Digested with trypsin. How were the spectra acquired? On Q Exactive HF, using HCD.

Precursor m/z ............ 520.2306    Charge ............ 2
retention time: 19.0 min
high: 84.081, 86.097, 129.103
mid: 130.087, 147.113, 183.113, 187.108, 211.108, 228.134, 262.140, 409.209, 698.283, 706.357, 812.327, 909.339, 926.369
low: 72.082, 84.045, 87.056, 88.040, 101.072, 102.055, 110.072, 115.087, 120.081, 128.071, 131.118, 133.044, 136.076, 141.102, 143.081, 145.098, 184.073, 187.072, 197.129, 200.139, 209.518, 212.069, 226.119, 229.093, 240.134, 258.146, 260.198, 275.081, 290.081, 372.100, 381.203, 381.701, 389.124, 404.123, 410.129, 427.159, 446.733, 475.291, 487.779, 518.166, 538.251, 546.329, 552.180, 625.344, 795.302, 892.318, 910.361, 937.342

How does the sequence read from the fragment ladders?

Precursor m/z = 520.2306, charge = 2+, neutral mass = 1038.447 Da.

y ladder as read from the C-terminus, with water plus a proton (19.018) as the base:
y1 147.113: +128.095 = K
y2 262.140: +115.027 = D
y3 409.209: +147.069 = F
y4 538.251: +129.042 = E
y5 698.283: +160.032 = C(+57.02)
y6 812.327: +114.044 = N
y7 926.369: +114.042 = N
Subtracting the last y ion from MH+: 113.08 = L/I

Peptide matched to the spectrum: INNC[Carbamidomethyl]EFDK, computed mass 1038.444 Da. The masses do not tell L from I, so that choice is not read from the ladders.

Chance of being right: 99%
Ions assigned: immonium E-H2O = 84.045, immonium K-NH3 = 84.081, immonium L/I = 86.097, immonium N = 87.056, immonium D = 88.040, immonium E = 102.055, immonium F = 120.081, y1-H2O = 129.103, y1-NH3 = 130.087, immonium C(cam) = 133.044, y1 = 147.113, a2 = 200.139, b2-NH3 = 211.108, b2 = 228.134, internal-NN = 229.093, y2 = 262.140, internal-NC[Carbamidomethyl] = 275.081, internal-C[Carbamidomethyl]E = 290.081, internal-NNC[Carbamidomethyl] = 389.124, internal-NC[Carbamidomethyl]E = 404.123, y3 = 409.209, internal-NNC[Carbamidomethyl]E = 518.166, y4 = 538.251, internal-C[Carbamidomethyl]EFD = 552.180, y5 = 698.283, y6-NH3 = 795.302, y6 = 812.327, y7-NH3 = 909.339, y7 = 926.369